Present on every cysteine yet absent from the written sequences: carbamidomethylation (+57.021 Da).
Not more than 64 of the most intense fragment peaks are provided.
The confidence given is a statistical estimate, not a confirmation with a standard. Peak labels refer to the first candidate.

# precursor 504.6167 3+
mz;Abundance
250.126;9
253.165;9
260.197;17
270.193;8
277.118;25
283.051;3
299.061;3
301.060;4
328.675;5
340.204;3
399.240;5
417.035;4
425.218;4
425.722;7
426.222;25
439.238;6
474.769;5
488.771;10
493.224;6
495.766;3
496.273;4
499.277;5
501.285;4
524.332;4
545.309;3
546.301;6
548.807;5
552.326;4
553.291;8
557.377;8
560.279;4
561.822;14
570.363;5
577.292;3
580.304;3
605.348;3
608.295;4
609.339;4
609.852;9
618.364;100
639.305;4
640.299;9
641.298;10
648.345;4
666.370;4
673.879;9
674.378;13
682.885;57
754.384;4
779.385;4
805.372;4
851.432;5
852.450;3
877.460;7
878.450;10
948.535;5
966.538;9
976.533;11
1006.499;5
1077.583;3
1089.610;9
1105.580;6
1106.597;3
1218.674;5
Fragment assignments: 260.197 is y2, 570.363 is y5, 966.538 is y10, 561.822 is y11(2+), 618.364 is y12(2+), 682.885 is y13(2+), 277.118 is b2, 546.301 is b4, 577.292 is b11(2+), 852.450 is y9-17, 609.852 is y12-17(2+), 673.879 is y13-18(2+), 674.378 is y13-17(2+), 270.193 is IR internal, 439.238 is RPGQ internal
Assignment: FEIRPGQGGPNVLK (almost certain, 99%)
Calculated monoisotopic mass: 1510.8256 Da; Intensity explained: 51%; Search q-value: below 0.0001; From protein: 1,4-alpha-glucan branching enzyme GlgB (glgB, Q1D654); Location: 192-205; Species: Myxococcus xanthus; Order not fixed by the main ion series: P5-G9, P10-N11, L13-K14

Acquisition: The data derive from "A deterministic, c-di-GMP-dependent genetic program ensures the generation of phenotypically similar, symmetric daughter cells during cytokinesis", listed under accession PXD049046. The sample derives from Myxococcus xanthus. Experimental condition: material: cells; treatment: biotin 100 µM and cephalexin 35 µg/ml; time: 4 h; medium: 1% CTT liquid medium; extract: streptavidin enrichment of biotinylated proteins, on-bead tryptic digest. Protease: trypsin. Setup: Orbitrap Exploris 480, HCD.